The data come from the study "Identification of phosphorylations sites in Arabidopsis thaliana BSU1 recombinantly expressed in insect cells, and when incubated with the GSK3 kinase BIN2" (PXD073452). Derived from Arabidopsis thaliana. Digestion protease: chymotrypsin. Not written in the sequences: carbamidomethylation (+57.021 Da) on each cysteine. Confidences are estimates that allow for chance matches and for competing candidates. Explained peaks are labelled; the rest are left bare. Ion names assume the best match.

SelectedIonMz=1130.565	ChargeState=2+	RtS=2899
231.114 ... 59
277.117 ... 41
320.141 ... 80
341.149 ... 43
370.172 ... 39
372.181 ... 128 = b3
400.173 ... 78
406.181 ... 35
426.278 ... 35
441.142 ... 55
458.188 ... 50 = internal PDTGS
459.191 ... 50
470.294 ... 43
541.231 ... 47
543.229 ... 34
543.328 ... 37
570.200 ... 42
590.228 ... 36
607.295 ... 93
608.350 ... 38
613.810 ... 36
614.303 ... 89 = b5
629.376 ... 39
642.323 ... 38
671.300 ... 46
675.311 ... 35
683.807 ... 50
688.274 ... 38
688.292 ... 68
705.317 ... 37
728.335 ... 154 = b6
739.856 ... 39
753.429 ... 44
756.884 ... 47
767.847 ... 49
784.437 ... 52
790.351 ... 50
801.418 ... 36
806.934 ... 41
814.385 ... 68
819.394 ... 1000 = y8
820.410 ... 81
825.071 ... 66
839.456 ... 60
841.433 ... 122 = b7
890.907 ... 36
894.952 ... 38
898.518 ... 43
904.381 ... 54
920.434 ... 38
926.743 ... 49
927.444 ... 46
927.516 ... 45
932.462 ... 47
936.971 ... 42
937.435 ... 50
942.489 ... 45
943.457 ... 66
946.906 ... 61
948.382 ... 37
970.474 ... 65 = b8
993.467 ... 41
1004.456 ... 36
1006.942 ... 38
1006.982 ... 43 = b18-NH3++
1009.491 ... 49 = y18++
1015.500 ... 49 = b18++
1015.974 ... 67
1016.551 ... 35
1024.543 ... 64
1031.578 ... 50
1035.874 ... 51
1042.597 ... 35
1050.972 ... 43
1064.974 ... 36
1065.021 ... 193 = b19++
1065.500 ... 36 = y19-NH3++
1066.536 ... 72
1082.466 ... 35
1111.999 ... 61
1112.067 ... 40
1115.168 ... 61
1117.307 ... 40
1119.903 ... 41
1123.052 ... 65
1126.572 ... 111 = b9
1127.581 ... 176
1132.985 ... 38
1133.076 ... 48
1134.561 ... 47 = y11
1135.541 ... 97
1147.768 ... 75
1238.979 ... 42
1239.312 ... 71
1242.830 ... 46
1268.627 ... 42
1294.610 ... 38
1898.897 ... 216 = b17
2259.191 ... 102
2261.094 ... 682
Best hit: IEEIENIERPAFPDTGSMVL
Confidence in the match: confident, 99%
Next best: none found
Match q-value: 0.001